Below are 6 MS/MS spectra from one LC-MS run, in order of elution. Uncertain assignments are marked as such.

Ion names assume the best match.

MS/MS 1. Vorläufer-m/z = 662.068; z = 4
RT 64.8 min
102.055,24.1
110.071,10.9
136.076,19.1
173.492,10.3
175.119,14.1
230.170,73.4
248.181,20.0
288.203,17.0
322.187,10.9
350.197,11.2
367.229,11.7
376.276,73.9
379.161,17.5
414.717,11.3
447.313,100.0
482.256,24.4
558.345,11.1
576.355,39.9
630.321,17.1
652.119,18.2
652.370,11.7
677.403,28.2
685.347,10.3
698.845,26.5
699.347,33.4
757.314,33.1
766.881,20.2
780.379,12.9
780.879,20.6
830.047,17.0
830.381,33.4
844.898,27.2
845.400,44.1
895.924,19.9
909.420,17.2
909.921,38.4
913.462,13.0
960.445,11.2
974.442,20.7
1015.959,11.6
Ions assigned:
  376.276 y1
  447.313 y2
  350.197 y4²⁺
  414.717 y5²⁺
  630.321 y13³⁺
  367.229 b1
  482.256 b2
  757.314 b4
  379.161 b4²⁺
  698.845 b9²⁺
  780.379 b10²⁺
  844.898 b11²⁺
  909.420 b12²⁺
  1015.959 b14-NH3²⁺
  102.055 immonium E
  110.071 immonium H
  136.076 immonium Y
  230.170 cleaved tag
  699.347 b9²⁺ isotope
  780.879 b10²⁺ isotope
  845.400 b11²⁺ isotope
ID: [+229.1629]-HDC[+57.0215]DLLREQYEEETEAK[+229.1629] with a sodium ion in place of a proton (+21.982 Da); the site is not settled
Reliability: 90%
Observed mass: 2644.243 Da

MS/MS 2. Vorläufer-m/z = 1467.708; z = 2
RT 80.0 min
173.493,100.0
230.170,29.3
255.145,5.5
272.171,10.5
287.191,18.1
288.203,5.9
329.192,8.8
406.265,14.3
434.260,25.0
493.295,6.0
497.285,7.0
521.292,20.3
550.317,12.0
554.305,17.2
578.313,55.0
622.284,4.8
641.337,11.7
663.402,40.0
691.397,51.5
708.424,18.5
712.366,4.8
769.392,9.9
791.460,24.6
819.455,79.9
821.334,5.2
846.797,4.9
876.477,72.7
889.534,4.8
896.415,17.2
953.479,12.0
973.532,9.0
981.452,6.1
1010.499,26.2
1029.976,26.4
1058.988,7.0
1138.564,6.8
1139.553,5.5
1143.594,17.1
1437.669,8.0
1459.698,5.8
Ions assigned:
  272.171 y2
  329.192 y3
  497.285 y5
  554.305 y6
  641.337 y7
  712.366 y8
  769.392 y9
  953.479 y11
  1010.499 y12
  1138.564 y13
  1437.669 y16
  896.415 y20²⁺
  981.452 y22²⁺
  1029.976 y23²⁺
  287.191 b1
  434.260 b2
  521.292 b3
  578.313 b4
  691.397 b5
  819.455 b6
  876.477 b7
  973.532 b8
  1143.594 b10
  255.145 y2-NH3
  406.265 a2
  493.295 a3
  550.317 a4
  663.402 a5
  791.460 a6
  230.170 cleaved tag
ID: [+229.1629]-GFSGLQGPP[+15.9949]GPP[+15.9949]GSP[+15.9949]GEQGPSGASGPAGPR
Reliability: 70%
Observed mass: 2933.401 Da

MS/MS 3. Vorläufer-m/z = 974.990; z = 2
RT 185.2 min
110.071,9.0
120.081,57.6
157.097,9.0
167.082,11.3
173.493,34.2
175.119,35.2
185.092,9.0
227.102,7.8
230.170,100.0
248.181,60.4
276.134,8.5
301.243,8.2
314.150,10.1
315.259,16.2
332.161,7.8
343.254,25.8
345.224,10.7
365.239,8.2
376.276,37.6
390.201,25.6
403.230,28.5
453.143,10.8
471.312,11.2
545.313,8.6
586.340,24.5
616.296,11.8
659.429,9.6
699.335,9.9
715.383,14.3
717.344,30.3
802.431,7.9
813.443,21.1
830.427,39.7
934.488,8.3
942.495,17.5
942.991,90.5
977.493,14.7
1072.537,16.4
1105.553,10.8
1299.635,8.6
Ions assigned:
  175.119 y1
  403.230 y3
  343.254 b1
  471.312 b2
  586.340 b3
  715.383 b4
  1072.537 b7
  813.443 y7-CH4SO
  1299.635 y11-CH4SO
  315.259 a1
  942.991 parent-CH4SO²⁺
  230.170 cleaved tag
ID: [+229.1629]-LQN[+0.9840]EIEDLM[+15.9949]VDVER
Reliability: 98%
Share of listed intensity explained: 44%
Observed mass: 1947.965 Da

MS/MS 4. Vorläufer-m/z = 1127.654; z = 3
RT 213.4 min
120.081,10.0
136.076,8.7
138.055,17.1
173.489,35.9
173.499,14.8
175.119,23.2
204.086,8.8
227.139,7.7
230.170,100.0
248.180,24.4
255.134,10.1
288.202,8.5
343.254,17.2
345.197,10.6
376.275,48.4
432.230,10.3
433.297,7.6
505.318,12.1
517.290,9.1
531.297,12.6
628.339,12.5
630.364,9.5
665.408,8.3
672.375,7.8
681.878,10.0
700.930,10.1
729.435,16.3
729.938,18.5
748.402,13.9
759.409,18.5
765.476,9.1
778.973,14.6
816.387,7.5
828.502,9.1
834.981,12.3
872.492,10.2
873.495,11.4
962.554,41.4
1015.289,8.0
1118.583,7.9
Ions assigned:
  376.275 y1
  665.408 b8²⁺
  700.930 b9²⁺
  729.435 b10²⁺
  778.973 b11²⁺
  828.502 b12²⁺
  136.076 immonium Y
  230.170 cleaved tag
  729.938 b10²⁺ isotope
ID: [+229.1629]-EK[+229.1629]ITALQSAGVVVSMSPAQLGTTIYK[+229.1629] isolated at M+1
Reliability: 60%
Observed mass: 3379.940 Da (M+1 peak)

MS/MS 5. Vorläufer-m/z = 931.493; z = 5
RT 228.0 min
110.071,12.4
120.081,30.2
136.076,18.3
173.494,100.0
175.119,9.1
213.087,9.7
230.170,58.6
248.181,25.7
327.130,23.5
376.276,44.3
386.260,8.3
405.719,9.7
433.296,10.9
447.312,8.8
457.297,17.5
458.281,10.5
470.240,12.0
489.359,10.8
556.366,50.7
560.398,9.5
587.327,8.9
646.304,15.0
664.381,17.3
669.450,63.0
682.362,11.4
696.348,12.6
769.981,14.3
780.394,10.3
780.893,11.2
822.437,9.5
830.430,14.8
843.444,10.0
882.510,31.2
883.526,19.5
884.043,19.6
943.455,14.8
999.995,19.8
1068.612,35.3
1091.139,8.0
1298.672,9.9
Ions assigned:
  175.119 y1
  587.327 y7
  1068.612 y12
  769.981 y14²⁺
  458.281 b2
  405.719 b5²⁺
  470.240 b6²⁺
  696.348 b10²⁺
  780.394 b12²⁺
  943.455 b15²⁺
  999.995 b16²⁺
  327.130 PDN internal
  110.071 immonium H
  120.081 immonium F
  230.170 cleaved tag
  780.893 b12²⁺ isotope
ID: [+229.1629]-IDSHQEPFAHPAPDNIPDNFEDAVNILK[+229.1629]PSAIIGVAGAGR isolated at M+2
Reliability: 85%
Share of listed intensity explained: 35%
Observed mass: 4652.429 Da (M+2 peak)

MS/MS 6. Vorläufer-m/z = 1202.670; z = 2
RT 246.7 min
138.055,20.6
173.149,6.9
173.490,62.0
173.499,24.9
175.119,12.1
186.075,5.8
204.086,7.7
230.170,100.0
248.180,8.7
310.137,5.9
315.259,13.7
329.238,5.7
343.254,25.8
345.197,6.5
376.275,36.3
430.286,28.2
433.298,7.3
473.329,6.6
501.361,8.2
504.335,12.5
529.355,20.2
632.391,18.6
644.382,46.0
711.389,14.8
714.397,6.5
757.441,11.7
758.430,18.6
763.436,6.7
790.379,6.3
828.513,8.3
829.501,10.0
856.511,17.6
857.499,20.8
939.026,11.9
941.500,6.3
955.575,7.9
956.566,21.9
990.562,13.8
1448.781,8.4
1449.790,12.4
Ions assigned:
  376.275 y1
  504.335 y2
  632.391 y3
  763.436 y4
  990.562 y6
  1448.781 y10
  343.254 b1
  430.286 b2
  529.355 b3
  644.382 b4
  758.430 b5
  857.499 b6
  956.566 b7
  315.259 a1
  501.361 a3
  829.501 a6
  230.170 cleaved tag
  1449.790 y10 isotope
ID: [+229.1629]-ISVN[+0.9840]NVVPVFDNLMQQK[+229.1629]
Reliability: 98%
Share of listed intensity explained: 61%
Observed mass: 2403.325 Da

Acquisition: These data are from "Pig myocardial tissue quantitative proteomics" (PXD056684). The sample was prepared from Sus scrofa domesticus. Conditions of this sample: strain: Large White; material: myocardial tissue. Enzymatic digestion was performed using trypsin. These are HCD spectra acquired on Orbitrap Fusion.